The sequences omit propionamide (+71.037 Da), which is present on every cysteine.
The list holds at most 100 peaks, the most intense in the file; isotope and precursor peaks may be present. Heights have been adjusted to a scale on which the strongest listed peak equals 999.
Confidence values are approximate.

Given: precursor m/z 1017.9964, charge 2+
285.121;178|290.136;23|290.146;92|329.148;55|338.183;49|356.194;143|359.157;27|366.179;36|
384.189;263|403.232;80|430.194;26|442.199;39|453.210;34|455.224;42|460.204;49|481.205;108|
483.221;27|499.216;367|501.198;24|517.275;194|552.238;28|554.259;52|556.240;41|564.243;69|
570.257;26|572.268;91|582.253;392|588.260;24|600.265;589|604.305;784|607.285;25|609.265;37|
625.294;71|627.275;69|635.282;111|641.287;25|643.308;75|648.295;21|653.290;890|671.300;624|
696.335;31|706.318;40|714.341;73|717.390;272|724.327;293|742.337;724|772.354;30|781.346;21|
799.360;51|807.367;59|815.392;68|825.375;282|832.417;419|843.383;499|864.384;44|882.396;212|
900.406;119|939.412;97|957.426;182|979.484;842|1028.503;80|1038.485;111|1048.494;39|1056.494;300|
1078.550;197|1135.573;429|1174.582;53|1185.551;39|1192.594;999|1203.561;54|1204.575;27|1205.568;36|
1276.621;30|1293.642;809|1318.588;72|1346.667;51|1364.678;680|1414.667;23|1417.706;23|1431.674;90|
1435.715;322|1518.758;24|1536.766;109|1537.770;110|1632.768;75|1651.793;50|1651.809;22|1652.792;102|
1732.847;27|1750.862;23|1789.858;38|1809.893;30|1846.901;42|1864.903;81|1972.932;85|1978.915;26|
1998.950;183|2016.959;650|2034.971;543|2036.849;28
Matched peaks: 1293.642 [y13+]; 1364.678 [y14+]; 1435.715 [y15+]; 600.265 [b7+]; 671.300 [b8+]; 742.337 [b9+]; 799.360 [b10+]; 1038.485 [b13+]; 1732.847 [b20+]; 1276.621 [y13-NH3+]; 1346.667 [y14-H2O+]; 1417.706 [y15-H2O+]; 582.253 [b7-H2O+]; 653.290 [b8-H2O+]; 724.327 [b9-H2O+]; 781.346 [b10-H2O+]; 572.268 [a7+]; 643.308 [a8+]; 714.341 [a9+]; 384.189 [int(PSAAG)]; 455.224 [int(PSAAGA)]
Best match: DAGATPSAAGAPASAPGEPRQR - 0.90
Mods: none
Precursor error: -4.7 ppm
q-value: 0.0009
Protein: Ankyrin repeat domain-containing protein 9 (ANKRD9, Q96BM1)
Location: 206-227
Residues the ladder does not order: D1-S7, A11-A13, S14-R20, Q21-R22

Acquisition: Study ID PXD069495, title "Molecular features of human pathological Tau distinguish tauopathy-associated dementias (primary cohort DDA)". Derived from Homo sapiens. Recorded for this sample: material: cerebral cortex; clinical group: Alzheimer disease; extract: sarkosyl-insoluble fraction. Digested with trypsin. MS used: timsTOF Pro.